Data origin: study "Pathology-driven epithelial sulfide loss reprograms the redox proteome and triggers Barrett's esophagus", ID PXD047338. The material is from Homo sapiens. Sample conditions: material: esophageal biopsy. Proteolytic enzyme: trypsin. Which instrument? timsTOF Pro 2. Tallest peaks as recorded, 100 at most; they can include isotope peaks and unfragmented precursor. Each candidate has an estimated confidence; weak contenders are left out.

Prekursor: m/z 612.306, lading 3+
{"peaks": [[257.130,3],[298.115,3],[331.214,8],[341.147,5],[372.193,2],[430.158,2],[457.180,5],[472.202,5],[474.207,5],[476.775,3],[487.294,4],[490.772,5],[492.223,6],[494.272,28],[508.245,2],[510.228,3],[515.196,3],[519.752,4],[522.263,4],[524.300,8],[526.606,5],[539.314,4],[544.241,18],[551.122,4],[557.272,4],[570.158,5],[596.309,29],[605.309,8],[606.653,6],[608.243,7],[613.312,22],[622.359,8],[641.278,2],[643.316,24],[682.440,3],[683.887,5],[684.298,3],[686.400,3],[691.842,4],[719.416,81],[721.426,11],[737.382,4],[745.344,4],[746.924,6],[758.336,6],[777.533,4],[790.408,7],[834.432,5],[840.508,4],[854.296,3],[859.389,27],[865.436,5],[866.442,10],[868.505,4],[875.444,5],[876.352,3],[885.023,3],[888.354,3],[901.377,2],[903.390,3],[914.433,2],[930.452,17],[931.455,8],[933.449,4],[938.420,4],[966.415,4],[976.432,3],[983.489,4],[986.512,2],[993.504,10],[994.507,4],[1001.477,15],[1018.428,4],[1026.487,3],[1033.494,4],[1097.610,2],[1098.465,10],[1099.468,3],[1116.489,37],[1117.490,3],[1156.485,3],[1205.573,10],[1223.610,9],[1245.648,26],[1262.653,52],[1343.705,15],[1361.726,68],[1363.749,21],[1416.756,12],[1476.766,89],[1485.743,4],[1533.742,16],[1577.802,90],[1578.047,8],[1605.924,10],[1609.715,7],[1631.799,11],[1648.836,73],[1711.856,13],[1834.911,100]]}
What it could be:
#1 DAATDVASRNDPKYVGR [99%]
Mods: none
Monoisotopic mass: 1833.8969 Da
Matched intensity: 61%
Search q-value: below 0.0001
Measured neutral mass: 1833.896 Da
Residues whose order the peaks leave open: D1-A2, S8-N10, V15-R17
Ion assignments: y3 at 331.214, b4-H2O at 341.147, b10-H2O++ at 492.223, y4 at 494.272, y14+++ at 526.606, y10++ at 596.309, y5 at 622.359, y6 at 719.416, y7 at 834.432, b10 at 1001.477, b11-H2O at 1098.465, b11-H2O iso1 at 1099.468, b11 at 1116.489, b11 iso1 at 1117.490, y11-NH3 at 1245.648, y11 at 1262.653, y12-H2O at 1343.705, y12 at 1361.726, y13 at 1476.766, y14 at 1577.802, y15-NH3 at 1631.799, y15 at 1648.836, precursor at 1834.911